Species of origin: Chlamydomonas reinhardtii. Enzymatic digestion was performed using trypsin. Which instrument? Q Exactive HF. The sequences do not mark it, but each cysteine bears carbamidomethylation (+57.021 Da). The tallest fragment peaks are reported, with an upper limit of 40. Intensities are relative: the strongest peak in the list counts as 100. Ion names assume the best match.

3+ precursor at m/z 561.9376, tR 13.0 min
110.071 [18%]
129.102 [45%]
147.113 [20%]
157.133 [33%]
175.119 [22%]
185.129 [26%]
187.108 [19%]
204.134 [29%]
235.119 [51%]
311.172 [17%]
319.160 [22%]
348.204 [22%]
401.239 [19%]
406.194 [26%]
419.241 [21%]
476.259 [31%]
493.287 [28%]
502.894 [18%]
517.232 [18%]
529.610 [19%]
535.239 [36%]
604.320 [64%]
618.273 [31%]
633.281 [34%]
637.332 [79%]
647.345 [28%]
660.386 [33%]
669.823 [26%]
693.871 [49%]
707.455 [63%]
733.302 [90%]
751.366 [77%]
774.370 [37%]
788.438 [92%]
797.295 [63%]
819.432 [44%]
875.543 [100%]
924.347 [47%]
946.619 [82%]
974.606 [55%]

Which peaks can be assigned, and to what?
110.071 (imm. H), 129.102 (y1-H2O), 147.113 (y1), 157.133 (a2), 185.129 (b2), 187.108 (y2-NH3), 204.134 (y2), 319.160 (y3), 348.204 (PHI internal), 406.194 (y4), 419.241 (b4), 476.259 (PHIQ internal), 517.232 (y5-H2O), 535.239 (y5), 604.320 (PHIQQ internal), 618.273 (y6-CH4SO), 633.281 (y11^2), 660.386 (b6), 733.302 (y7-CH4SO), 788.438 (b7), 797.295 (y7)

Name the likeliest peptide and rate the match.
LAPHIQQVDM(ox)ESN(deam)GK
Probability: 98%

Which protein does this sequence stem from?
Glucose-6-phosphate isomerase (CHLRE_03g175400v5, A8IE23), residues 418 to 432.

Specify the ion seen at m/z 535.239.
mz=535.239; ion=y5; description=the last 5 residues (ESNGK), charge 1+

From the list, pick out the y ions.
y1, y2, y3, y4, y5, y7 and y11.